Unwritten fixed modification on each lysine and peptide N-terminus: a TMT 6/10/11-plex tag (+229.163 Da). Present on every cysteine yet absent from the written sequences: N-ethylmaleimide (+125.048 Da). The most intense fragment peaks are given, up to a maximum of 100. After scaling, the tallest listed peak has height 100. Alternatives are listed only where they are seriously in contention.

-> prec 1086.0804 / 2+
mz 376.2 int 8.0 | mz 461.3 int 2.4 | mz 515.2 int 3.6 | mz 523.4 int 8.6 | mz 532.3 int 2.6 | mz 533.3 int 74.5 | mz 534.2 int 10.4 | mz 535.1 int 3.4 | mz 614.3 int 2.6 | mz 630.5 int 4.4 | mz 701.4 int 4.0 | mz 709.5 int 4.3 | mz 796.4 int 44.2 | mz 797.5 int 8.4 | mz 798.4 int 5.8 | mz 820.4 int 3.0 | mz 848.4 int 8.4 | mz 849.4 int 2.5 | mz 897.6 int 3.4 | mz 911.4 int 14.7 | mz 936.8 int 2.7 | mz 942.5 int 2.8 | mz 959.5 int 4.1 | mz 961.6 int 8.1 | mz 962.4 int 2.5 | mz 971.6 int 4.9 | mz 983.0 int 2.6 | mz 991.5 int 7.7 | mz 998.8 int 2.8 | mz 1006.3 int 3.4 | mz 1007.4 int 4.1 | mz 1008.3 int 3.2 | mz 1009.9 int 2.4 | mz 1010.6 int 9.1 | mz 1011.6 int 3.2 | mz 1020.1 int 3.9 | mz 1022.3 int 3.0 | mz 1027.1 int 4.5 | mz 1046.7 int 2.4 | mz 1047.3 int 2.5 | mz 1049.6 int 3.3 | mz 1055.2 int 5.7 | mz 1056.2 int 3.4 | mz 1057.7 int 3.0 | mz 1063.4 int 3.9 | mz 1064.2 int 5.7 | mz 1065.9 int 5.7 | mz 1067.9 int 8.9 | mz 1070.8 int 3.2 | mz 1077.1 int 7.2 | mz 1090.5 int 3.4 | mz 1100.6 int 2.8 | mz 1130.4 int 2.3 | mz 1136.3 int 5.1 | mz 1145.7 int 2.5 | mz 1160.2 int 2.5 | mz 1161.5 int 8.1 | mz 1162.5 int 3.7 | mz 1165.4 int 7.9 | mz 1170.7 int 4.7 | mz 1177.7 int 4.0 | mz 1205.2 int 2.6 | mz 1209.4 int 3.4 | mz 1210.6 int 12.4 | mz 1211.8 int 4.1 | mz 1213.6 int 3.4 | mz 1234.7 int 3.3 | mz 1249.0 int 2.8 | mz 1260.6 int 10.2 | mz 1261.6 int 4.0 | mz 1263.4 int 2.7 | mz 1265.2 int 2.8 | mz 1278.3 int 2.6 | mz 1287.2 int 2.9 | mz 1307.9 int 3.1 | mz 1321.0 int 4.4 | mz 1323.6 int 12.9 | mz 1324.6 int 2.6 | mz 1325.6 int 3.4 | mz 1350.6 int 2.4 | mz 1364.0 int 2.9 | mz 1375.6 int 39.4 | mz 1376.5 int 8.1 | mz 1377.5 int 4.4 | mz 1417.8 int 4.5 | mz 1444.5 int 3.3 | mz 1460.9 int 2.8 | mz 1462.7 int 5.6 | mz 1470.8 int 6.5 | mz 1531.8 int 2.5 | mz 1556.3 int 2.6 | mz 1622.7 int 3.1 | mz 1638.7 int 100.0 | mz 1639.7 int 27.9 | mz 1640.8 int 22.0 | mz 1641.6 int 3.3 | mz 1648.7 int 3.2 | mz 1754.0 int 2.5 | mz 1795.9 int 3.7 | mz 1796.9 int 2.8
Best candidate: TSDPAFLEAVDSWFK 0.99
Error: +5.1 ppm; Explained intensity: 64%; Cleavages seen: 12 of 14; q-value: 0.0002; Observed mass: 2170.146 Da; Order taken from the database: T1-S2, P4-A5
Ions assigned:
376.2: y1
515.2: b3-H2O
523.4: y2
533.3: b3
534.2: b3 iso1
701.4: b5
709.5: y3
796.4: y4
797.5: y4 iso1
848.4: b6
849.4: b6 iso1
911.4: y5
961.6: b7
962.4: b7 iso1
1010.6: y6
1011.6: y6 iso1
1090.5: b8
1161.5: b9
1162.5: b9 iso1
1210.6: y8
1260.6: b10
1261.6: b10 iso1
1323.6: y9
1324.6: y9 iso1
1375.6: b11
1376.5: b11 iso1
1462.7: b12
1470.8: y10
1638.7: y12
1639.7: y12 iso1
1648.7: b13
1754.0: y13
1795.9: b14
1796.9: b14 iso1

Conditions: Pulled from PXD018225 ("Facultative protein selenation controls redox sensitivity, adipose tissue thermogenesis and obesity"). The sample comes from Mus musculus. Digested with trypsin. How were the spectra acquired? On LTQ Orbitrap Velos, using CID. Fragment tolerance: 0.5 m/z.